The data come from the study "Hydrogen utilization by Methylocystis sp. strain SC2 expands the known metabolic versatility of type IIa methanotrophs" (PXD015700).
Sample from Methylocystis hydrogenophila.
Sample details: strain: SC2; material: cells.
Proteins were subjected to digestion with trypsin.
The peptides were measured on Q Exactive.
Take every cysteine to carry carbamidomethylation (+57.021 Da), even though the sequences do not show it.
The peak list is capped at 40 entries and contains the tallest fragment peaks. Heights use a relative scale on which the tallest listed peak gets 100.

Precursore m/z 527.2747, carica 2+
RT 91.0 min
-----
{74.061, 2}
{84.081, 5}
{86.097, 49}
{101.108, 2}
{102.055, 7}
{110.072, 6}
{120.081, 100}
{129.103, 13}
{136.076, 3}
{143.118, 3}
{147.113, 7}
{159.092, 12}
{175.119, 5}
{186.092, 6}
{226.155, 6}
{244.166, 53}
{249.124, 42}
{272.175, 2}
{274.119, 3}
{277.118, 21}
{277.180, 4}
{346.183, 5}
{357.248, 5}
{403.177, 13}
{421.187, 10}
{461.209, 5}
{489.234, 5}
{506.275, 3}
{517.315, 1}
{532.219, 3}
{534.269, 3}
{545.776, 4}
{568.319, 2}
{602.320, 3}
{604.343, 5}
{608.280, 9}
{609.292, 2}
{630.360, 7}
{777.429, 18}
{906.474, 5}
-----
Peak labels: y1+ +K = 147.113 | y2+ +P = 244.166 | y3+ +I = 357.248 | y5+ +SW = 630.360 | y6+ +F = 777.429 | y7+ +E = 906.474 | b2+ +FE = 277.118 | y1-H2O+ = 129.103 | y2-H2O+ = 226.155 | a2+ = 249.124 | SW internal = 274.119 | FSW-H2O internal = 403.177 | FSW internal = 421.187 | FSWI internal = 534.269 | immonium K-NH3 = 84.081 | immonium L/I = 86.097 | immonium K = 101.108 | immonium E = 102.055 | immonium F = 120.081 | immonium W = 159.092
Suggested sequence: FEFSWIPK
Reliability: confident
Alternatives: n/a
Molecular formula: C54H72N10O12 | Theoretical neutral mass: 1052.5331 Da | Precursor error: +1.6 ppm | Intensity explained: 83%